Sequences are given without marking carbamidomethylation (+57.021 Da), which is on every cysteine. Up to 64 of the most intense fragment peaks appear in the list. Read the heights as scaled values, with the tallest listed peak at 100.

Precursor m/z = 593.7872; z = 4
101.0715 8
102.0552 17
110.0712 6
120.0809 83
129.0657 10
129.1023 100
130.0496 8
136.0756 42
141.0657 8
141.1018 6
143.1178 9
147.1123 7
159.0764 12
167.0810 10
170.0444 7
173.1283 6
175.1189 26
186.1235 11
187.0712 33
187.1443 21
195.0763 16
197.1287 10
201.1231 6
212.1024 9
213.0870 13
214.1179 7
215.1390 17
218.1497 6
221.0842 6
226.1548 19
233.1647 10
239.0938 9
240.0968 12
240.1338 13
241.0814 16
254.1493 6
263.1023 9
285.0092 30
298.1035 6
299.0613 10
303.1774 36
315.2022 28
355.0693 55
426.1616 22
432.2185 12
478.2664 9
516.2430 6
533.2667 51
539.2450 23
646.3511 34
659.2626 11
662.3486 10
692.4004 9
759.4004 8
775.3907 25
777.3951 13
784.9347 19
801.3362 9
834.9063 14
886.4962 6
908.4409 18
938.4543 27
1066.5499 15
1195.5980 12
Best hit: QEGEIFDTEKEKYEITEQR
Probability: 0.99
Modified residues: none; Error: +0.7 ppm; Explained intensity: 57%; Bond coverage: 13 of 18; Protein: Large ribosomal subunit protein eL6 (RPL6, Q02878); Position in protein: 228-246; Measured neutral mass: 2371.120 Da; Residues the ladder does not order: Q1-I5, T8-E9
Peak assignments:
a1 101.0715
E immonium 102.0552
F immonium 120.0809
Y immonium 136.0756
int. EG-CO 159.0764
y1 175.1189
int. EG 187.0712
int. IT-CO 187.1443
int. IT-H2O 197.1287
int. IT 215.1390
b2-H2O 240.0968
b2-NH3 241.0814
int. FD 263.1023
b3-NH3 298.1035
y2 303.1774
b4-H2O 426.1616
y3 432.2185
y4-NH3 516.2430
y4 533.2667
b5-H2O 539.2450
y5 646.3511
y10^2 662.3486
y6 775.3907
y12^2 777.3951
b7-H2O 801.3362
y13^2 834.9063
y14^2 908.4409
y7 938.4543
y8 1066.5499
y9 1195.5980

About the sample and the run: Origin (species): Homo sapiens. Sample conditions: strain: primary human umbilical vein endothelial cells (HUVEC); material: cells; extract: nuclear protein fraction; treatment: untreated control; method: Q Exactive, data-dependent label-free. For these spectra the fragmentation method was HCD.